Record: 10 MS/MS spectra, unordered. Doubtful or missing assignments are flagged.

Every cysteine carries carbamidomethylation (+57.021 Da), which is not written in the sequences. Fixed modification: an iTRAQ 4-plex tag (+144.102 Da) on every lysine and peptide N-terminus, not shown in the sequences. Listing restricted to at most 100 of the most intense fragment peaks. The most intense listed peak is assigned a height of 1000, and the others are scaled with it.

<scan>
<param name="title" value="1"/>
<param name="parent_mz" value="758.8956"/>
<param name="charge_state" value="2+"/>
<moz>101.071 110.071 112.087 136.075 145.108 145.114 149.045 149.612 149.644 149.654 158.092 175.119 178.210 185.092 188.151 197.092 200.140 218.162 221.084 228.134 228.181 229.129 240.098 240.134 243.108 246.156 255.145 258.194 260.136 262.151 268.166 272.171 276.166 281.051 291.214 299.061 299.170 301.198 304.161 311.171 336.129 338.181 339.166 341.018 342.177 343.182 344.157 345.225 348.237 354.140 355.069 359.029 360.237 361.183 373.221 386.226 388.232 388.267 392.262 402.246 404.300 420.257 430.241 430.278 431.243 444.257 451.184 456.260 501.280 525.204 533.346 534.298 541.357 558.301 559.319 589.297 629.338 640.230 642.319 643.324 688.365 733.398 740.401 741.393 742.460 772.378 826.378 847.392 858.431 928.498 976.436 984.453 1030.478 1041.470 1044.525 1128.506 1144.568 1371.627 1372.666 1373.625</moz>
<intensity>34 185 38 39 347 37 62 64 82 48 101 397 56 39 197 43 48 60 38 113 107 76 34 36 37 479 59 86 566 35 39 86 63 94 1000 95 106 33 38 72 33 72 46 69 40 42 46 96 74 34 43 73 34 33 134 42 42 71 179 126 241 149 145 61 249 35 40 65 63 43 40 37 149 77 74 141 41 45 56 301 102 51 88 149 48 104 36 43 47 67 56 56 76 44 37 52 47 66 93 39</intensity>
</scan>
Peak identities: no ion series assigned
Call: unknown
Precursor neutral mass: 1515.777 Da

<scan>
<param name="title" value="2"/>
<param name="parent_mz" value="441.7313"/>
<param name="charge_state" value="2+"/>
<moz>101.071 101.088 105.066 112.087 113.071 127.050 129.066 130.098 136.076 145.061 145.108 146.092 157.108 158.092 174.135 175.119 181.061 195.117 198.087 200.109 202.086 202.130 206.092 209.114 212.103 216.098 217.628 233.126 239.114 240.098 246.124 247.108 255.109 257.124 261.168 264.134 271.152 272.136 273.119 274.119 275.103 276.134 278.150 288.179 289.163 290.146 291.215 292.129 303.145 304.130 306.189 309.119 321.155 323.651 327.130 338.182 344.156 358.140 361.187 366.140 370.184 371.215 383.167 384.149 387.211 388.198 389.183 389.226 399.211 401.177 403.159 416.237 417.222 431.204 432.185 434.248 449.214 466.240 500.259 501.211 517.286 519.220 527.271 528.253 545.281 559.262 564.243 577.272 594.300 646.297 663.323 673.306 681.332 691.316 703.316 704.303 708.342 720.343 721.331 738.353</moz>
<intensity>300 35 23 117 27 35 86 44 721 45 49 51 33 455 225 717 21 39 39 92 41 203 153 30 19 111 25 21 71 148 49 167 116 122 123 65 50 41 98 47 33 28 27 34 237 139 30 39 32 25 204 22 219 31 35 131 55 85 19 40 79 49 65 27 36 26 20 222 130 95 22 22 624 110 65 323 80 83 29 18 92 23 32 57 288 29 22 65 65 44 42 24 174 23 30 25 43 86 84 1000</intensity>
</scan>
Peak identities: no ion series assigned
Call: not identified
Precursor neutral mass: 881.448 Da

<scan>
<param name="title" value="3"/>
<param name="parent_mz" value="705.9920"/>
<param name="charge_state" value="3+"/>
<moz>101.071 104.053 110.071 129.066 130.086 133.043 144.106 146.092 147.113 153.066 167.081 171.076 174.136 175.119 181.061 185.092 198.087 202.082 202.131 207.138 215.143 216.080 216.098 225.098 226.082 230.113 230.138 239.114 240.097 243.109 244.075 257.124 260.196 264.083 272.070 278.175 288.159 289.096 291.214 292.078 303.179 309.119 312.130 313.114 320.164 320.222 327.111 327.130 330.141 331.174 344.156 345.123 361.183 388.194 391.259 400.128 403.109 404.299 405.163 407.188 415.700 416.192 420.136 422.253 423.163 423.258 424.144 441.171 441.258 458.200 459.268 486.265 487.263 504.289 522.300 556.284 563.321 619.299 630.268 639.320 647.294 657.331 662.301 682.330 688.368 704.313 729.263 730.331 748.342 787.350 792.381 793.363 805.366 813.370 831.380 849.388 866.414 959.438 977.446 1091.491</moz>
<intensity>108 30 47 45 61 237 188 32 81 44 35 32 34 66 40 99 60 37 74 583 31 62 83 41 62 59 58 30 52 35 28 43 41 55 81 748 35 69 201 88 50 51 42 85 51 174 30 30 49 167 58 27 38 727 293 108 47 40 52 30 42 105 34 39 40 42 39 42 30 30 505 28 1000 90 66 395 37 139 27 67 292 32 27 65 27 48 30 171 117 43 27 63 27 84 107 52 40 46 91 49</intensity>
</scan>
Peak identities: no ion series assigned
Call: no peptide assigned
Precursor neutral mass: 2114.954 Da

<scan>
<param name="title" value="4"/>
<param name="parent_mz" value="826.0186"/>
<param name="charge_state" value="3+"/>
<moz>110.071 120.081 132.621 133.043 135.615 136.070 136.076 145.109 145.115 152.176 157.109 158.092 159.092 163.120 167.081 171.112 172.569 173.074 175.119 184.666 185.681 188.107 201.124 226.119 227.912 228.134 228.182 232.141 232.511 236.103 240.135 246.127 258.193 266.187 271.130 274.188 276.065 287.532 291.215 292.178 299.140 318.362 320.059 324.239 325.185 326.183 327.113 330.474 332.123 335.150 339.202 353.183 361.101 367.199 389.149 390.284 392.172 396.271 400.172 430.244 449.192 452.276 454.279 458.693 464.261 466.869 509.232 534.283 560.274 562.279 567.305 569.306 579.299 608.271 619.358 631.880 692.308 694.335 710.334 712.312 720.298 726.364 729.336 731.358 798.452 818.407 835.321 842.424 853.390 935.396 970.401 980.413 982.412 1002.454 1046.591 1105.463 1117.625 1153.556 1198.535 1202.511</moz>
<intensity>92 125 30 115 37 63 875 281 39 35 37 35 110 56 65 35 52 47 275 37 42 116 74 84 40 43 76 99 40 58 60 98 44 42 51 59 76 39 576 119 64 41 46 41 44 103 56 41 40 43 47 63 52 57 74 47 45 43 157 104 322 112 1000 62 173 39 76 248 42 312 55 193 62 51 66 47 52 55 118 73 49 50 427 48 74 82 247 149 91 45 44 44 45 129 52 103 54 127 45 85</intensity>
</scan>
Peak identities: no ion series assigned
Call: unidentified
Precursor neutral mass: 2475.034 Da

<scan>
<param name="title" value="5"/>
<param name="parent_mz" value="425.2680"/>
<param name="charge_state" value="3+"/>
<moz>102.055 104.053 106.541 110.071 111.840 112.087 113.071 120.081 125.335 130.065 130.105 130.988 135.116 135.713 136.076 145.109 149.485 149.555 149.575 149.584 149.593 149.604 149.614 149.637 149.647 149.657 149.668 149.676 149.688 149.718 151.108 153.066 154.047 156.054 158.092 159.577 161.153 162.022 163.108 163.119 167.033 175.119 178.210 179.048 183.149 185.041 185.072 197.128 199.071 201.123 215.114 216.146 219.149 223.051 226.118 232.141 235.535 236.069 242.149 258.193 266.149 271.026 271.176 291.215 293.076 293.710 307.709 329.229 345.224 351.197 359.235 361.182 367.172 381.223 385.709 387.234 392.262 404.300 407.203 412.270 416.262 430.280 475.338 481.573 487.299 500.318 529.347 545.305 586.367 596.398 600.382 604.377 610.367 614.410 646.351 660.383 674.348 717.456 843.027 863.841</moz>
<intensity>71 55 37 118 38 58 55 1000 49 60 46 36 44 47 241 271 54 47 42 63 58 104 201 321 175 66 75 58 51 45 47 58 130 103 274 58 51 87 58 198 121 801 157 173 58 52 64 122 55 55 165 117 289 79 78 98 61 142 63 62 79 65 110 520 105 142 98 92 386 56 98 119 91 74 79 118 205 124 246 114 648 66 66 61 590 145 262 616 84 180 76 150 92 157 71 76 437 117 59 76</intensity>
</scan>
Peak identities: 175.119 y1 +R; 359.235 y3 +AI; 416.262 y4 +G; 529.347 y5 +L; 660.383 y6 +M; 487.299 y9^2 +LLS; 151.108 b1^2 +R; 614.410 b4 +LLS; 307.709 b4^2; 158.092 y1-NH3; 271.176 y2-NH3; 596.398 b4-H2O; 242.149 internal LGA; 104.053 M immonium; 112.087 R-NH3 immonium; 145.109 whole tag
Call: RLLSMLGAIR
Confidence: 85%
Other possibilities: something else (15%)
Precursor mass error: -0.0 ppm
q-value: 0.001
Precursor neutral mass: 1272.782 Da
Order not shown by the fragments: L2-S4, A8-I9

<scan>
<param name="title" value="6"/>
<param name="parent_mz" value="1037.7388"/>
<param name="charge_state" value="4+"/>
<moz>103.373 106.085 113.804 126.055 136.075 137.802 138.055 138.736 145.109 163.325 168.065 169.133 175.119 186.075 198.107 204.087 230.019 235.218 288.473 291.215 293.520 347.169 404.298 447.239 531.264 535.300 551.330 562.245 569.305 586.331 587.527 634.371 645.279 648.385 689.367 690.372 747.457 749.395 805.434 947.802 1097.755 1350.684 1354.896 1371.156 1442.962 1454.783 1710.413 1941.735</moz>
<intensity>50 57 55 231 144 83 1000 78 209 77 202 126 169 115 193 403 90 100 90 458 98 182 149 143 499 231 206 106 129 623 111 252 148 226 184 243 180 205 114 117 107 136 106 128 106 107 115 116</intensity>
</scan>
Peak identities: no ion series assigned
Call: none found
Precursor neutral mass: 4146.926 Da

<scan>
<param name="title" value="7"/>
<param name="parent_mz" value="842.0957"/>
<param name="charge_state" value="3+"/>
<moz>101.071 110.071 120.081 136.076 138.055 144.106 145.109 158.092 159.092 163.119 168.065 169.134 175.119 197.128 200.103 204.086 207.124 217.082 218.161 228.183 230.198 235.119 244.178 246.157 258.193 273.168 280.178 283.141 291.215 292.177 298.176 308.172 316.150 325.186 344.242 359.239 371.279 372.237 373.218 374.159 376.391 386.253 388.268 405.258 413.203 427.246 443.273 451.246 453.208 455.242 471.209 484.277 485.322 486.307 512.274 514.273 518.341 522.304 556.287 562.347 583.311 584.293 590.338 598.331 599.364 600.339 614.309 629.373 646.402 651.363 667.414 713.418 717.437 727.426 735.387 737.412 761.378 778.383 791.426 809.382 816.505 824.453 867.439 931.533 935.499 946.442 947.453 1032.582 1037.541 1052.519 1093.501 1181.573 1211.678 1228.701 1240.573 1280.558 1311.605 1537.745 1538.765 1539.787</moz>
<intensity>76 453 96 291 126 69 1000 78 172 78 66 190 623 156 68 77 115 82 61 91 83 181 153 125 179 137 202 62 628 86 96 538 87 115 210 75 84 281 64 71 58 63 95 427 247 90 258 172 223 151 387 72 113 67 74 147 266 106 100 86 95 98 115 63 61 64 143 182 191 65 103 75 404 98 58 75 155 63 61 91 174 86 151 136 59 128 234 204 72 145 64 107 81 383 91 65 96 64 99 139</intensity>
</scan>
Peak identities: no ion series assigned
Call: unknown
Precursor neutral mass: 2523.265 Da

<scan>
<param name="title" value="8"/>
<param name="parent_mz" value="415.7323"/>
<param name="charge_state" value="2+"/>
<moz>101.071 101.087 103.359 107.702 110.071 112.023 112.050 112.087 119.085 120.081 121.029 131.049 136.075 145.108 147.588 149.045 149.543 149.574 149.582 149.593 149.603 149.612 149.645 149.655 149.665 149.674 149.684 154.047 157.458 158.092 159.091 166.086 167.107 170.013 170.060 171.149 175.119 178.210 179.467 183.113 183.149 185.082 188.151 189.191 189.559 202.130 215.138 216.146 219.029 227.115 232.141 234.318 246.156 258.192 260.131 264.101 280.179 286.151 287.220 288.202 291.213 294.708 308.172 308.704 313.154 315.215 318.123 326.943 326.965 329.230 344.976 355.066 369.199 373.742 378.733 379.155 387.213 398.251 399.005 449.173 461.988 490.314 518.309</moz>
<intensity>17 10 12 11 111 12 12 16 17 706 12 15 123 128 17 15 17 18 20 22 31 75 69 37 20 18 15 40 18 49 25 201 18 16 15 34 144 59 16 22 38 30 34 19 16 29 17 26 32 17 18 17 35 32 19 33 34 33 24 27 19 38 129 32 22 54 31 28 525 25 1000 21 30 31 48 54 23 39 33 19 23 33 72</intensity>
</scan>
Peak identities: no ion series assigned
Call: none found
Precursor neutral mass: 829.450 Da

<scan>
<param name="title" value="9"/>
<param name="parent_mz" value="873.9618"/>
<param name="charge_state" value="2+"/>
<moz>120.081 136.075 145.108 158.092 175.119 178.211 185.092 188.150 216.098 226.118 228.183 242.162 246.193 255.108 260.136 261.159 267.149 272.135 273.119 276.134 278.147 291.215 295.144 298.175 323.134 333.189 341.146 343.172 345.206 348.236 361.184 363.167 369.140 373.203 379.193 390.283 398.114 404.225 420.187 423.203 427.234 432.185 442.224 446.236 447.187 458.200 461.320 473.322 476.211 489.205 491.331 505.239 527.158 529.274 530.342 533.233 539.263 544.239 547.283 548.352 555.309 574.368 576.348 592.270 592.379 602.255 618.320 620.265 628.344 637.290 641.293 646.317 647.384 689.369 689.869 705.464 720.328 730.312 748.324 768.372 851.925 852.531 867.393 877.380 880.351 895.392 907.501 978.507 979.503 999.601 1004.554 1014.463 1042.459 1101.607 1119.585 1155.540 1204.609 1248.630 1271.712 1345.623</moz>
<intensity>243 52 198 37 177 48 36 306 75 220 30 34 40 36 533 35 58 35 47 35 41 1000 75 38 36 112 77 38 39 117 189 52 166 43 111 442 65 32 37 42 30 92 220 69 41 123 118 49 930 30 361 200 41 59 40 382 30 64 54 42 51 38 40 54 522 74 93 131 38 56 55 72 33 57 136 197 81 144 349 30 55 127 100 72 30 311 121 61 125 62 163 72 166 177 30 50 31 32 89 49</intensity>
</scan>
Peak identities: no ion series assigned
Call: unassigned
Precursor neutral mass: 1745.909 Da

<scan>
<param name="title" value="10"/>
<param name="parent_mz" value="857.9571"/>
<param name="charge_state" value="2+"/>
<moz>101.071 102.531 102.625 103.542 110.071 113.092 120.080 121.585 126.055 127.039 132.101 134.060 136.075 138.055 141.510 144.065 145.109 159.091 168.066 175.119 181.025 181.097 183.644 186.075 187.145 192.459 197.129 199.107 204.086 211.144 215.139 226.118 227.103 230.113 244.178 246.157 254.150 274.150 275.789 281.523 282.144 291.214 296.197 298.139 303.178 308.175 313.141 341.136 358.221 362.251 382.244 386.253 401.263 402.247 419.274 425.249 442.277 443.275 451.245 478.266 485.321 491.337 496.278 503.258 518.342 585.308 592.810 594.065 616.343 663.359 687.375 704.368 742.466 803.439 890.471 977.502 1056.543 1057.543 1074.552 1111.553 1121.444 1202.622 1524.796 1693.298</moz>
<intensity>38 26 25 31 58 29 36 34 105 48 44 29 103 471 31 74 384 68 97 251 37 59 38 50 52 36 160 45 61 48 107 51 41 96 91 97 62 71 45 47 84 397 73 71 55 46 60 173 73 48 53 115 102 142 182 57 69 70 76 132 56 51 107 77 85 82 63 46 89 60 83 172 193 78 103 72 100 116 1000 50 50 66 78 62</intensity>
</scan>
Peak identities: no ion series assigned
Call: no confident match
Precursor neutral mass: 1713.900 Da

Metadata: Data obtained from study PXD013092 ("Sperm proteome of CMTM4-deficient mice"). The sample was taken from Mus musculus. Conditions of this sample: material: sperm; itraq mix: Cmtm4 knockout and wild type. Digestion enzyme: trypsin. What were the spectra measured on? Q Exactive.